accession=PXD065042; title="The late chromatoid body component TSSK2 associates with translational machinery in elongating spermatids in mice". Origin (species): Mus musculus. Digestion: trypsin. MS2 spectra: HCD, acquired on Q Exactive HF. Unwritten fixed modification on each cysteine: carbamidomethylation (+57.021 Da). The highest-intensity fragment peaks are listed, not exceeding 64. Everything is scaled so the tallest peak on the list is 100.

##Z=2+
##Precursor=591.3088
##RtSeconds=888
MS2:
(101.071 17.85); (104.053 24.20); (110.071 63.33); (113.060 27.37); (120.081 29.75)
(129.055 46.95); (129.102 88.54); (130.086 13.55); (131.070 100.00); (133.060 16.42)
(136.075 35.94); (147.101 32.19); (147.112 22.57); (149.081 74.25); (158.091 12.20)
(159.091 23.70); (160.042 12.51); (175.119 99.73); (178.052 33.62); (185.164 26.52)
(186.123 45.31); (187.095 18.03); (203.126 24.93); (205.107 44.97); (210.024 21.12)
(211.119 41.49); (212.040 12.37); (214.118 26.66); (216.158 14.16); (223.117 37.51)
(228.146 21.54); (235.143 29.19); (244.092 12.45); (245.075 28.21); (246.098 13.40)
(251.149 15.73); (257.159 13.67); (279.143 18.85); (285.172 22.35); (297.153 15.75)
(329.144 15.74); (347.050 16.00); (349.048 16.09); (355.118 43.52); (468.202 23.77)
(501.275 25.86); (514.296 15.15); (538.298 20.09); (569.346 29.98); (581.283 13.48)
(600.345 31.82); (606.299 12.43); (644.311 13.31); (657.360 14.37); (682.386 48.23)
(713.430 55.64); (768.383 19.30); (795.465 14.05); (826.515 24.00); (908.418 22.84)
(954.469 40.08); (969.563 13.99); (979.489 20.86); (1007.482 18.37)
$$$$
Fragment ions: y1 at 175.119 | b2-NH3 at 211.119 | y7 at 954.469 | immonium Y at 136.075 | immonium W at 159.091 | b7 at 908.418 | b2 at 228.146 | a8 at 979.489 | y4 at 538.298 | y6 at 768.383 | b8 at 1007.482 | y2-NH3 at 257.159 | b5 at 644.311 | y1-NH3 at 158.091
Match: ARWTETYVR (confidence 99%)
Theoretical neutral mass: 1180.5989 Da
Explained intensity: 22%
Bonds covered: 5 of 8
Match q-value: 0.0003
Protein's organism: Mus musculus
Observed mass: 1180.603 Da